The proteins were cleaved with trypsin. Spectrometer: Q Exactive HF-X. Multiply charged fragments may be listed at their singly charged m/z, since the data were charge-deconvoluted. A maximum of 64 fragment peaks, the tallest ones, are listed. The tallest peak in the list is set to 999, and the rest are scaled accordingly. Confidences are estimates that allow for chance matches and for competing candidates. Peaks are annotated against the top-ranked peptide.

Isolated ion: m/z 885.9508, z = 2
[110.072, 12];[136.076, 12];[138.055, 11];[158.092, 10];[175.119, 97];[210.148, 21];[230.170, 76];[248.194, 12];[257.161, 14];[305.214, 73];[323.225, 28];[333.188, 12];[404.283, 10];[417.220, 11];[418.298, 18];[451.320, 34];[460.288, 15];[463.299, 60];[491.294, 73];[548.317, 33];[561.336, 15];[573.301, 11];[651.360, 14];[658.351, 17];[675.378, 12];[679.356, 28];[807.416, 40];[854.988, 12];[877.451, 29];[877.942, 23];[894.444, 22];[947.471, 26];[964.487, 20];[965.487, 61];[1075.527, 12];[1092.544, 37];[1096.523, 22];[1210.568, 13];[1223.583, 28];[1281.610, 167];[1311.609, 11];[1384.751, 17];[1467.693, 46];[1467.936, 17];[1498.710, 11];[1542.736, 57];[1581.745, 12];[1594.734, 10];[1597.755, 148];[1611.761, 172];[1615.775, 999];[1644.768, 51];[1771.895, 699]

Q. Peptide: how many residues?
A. Peptide length = 13 residues.

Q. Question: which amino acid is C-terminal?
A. Arginine, i.e. R.

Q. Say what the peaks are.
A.
mz,ion
175.119,y1
460.288,y4
561.336,y5
675.378,y6
877.451,y8
964.487,y9
1092.544,y10
1223.583,y11
491.294,b1
548.317,b2
679.356,b3
807.416,b4
894.444,b5
965.487,b6
1096.523,b7
1210.568,b8
1311.609,b9
158.092,y1-NH3
257.161,y2-NH3
658.351,y6-NH3
1075.527,y10-NH3
947.471,b6-H2O
463.299,a1
651.360,a3
305.214,whole tag

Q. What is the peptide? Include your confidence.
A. (+304.21)-WGMQSAMNTSVVR (0.99)

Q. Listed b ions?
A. b1, b2, b3, b4, b5, b6, b7, b8 and b9.

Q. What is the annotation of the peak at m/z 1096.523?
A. m/z 1096.523 represents b7, namely the first 7 residues (WGMQSAM), charge 1+.